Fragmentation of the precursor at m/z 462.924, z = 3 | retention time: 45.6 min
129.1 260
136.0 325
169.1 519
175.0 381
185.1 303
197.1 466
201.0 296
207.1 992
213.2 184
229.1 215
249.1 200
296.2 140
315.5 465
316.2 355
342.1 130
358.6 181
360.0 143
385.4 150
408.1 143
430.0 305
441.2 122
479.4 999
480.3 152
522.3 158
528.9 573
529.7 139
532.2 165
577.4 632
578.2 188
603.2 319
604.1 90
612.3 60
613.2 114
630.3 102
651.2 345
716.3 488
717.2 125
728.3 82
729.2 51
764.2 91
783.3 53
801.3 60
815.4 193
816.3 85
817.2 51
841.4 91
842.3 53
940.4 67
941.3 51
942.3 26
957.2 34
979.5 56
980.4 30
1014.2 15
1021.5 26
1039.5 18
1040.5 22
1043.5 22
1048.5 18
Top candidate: QATELQSKAVPSK
Confidence: toss-up, 55%
Other candidates: ETLDLVLANKDR (long shot, 15%)
Another sequence also explains some of the peaks.
Interpreted peaks for the leading candidate:
m/z 129.1: y1-H2O
m/z 315.5: y6++
m/z 358.6: y7++
m/z 430.0: y4 or b4
m/z 479.4: y9++ or b9++
m/z 528.9: b10++
m/z 577.4: b11++
m/z 630.3: y12++
m/z 716.3: y7
m/z 717.2: y7 isotope

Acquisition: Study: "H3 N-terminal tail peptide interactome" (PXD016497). The sample derives from Xenopus laevis. Sample conditions: material: egg extract; extract: biotinylated H3.3 N-terminal tail peptide pull-down, streptavidin beads. Cleaved with trypsin. The instrument in this experiment was Orbitrap Fusion; ions were fragmented by HCD. Fragment masses are of low resolution, good to about 0.5 m/z.